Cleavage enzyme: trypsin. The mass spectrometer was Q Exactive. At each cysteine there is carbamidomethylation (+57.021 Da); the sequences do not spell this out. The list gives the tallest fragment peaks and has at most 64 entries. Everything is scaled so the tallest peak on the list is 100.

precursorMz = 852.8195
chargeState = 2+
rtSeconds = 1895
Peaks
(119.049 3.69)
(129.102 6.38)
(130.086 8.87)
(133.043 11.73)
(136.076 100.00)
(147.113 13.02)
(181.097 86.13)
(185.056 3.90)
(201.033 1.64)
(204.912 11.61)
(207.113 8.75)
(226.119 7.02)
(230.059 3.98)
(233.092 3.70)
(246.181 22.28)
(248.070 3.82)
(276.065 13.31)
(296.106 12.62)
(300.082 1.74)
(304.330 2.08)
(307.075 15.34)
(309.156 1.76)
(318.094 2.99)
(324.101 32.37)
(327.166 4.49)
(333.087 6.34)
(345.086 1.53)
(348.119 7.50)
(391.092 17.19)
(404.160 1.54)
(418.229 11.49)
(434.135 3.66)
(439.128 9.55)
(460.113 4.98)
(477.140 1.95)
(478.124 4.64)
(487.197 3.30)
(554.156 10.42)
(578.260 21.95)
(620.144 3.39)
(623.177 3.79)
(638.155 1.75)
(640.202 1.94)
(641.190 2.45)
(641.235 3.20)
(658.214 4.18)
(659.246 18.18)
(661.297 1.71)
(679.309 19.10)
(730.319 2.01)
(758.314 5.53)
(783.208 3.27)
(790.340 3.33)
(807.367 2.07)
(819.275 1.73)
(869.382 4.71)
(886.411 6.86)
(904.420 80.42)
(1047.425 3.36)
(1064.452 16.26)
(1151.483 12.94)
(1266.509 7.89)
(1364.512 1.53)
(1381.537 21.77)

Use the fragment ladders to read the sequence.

With a charge of 2+, the precursor at m/z 852.8195 amounts to 1703.624 Da as a neutral molecule.

The y ions, taken from the C-terminus, build up from water plus a proton (19.018):
y1 147.113: +128.095 = K
y2 246.181: +99.068 = V
y4 418.229: +172.048 = a mass that would fit D + G
y5 578.260: +160.031 = C(+57.02)
y6 679.309: +101.049 = T
y7 807.367: +128.058 = Q
y8 904.420: +97.053 = P
y9 1064.452: +160.032 = C(+57.02)
y10 1151.483: +87.031 = S
y11 1266.509: +115.026 = D
y12 1381.537: +115.028 = D
MH+ - last y ion: 323.09 = a mass that would fit C(+57.02) + Y

b series, N-terminal end first, starting from the mass of a proton (1.007):
b2 324.101: +323.094 = a mass that would fit C(+57.02) + Y
b3 439.128: +115.027 = D
b4 554.156: +115.028 = D
b5 641.190: +87.034 = S

Result: [323.094]DDSCPQTC[172.048]VK, incomplete where a mass is shown.

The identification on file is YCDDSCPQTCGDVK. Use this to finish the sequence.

323.094 Da is YC[+57.0215], whose residues add up to 323.094.
172.048 Da is GD, whose residues add up to 172.048.
Whole peptide: calculated 1703.623 Da, measured 1703.624.

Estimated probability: 99%
Fragment ions:
147.11 → y1
246.18 → y2
418.23 → y4
578.26 → y5
679.31 → y6
807.37 → y7
904.42 → y8
1064.45 → y9
1151.48 → y10
1266.51 → y11
1381.54 → y12
324.10 → b2
439.13 → b3
554.16 → b4
641.19 → b5
129.10 → y1-H2O
130.09 → y1-NH3
661.30 → y6-H2O
790.34 → y7-NH3
886.41 → y8-H2O
1047.43 → y9-NH3
1364.51 → y12-NH3
623.18 → b5-H2O
783.21 → b6-H2O
296.11 → a2
226.12 → int PQ
230.06 → int SC-H2O
248.07 → int SC
276.07 → int CD
300.08 → int DDS-H2O
309.16 → int PQT-H2O
318.09 → int DDS
327.17 → int PQT
333.09 → int CGD
391.09 → int CDD
434.14 → int TCGD
478.12 → int CDDS
487.20 → int CPQT
659.25 → int PQTCGD
133.04 → C(cam) immonium
136.08 → Y immonium